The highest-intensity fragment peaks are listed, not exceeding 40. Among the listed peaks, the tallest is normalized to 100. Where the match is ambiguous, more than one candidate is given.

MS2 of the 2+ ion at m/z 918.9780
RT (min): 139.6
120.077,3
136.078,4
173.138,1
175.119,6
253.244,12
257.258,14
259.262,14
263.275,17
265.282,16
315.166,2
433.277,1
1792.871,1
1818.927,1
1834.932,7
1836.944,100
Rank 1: (+304.21)-QFFTLYNTLDDR
P(correct): 60%
Could also be: something unlisted (confidence 40%)
Measured neutral mass: 1835.941 Da
Peak labels:
p 1836.944
y1 175.119
imm. Y 136.078
b1 433.277

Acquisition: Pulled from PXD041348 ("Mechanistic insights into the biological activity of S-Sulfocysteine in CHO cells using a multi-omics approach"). Biological source: Cricetulus griseus. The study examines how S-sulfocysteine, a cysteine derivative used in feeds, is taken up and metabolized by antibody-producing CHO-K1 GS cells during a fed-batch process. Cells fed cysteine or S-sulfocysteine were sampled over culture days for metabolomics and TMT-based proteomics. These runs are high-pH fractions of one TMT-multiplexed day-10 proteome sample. The sample: run type: fraction series; strain: CHO-K1 GS; material: cells; extract: tryptic peptides, high pH reversed-phase fraction; fraction: fraction 3. Protease: trypsin. Instrument: timsTOF Pro.